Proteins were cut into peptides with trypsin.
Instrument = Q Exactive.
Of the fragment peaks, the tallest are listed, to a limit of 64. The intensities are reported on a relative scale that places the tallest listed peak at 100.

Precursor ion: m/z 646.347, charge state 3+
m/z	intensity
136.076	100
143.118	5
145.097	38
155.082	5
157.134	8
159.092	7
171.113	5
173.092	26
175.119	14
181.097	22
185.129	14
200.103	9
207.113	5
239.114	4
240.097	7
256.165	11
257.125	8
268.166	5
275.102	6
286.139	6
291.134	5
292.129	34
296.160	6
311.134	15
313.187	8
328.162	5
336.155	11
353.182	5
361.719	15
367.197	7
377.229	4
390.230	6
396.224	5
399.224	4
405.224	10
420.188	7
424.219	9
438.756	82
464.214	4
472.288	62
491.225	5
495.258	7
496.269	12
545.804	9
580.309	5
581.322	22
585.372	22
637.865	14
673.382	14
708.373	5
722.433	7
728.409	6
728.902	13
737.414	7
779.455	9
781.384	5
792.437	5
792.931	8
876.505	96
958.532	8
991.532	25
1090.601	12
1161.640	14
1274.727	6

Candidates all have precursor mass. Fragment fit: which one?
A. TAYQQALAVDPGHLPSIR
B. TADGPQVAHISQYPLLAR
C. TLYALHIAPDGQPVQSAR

Best fit: A

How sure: almost certain, 99%
What each peak is: imm(Y) at 136.08, AV-28 internal at 143.12, a2 at 145.10, b2-18 at 155.08, AL-28 internal at 157.13, AV internal at 171.11, b2 at 173.09, y1 at 175.12, AL internal at 185.13, QA internal at 200.10, ALA internal at 256.17, QQ internal at 257.13, AVD internal at 286.14, YQ internal at 292.13, QAL internal at 313.19, QQA internal at 328.16, b3 at 336.16, y6^2 at 361.72, y7^2 at 390.23, LAVD internal at 399.22, PGHL internal at 405.22, YQQ internal at 420.19, y8^2 at 438.76, b4 at 464.21, y4 at 472.29, AYQQ internal at 491.23, y9^2 at 496.27, y10^2 at 545.80, y11^2 at 581.32, y5 at 585.37, y12^2 at 637.87, y13^2 at 673.38, y6 at 722.43, y14-18^2 at 728.41, y14-17^2 at 728.90, y14^2 at 737.41, y7 at 779.46, y15-18^2 at 792.44, y15-17^2 at 792.93, y8 at 876.51, y9 at 991.53, y10 at 1090.60, y11 at 1161.64, y12 at 1274.73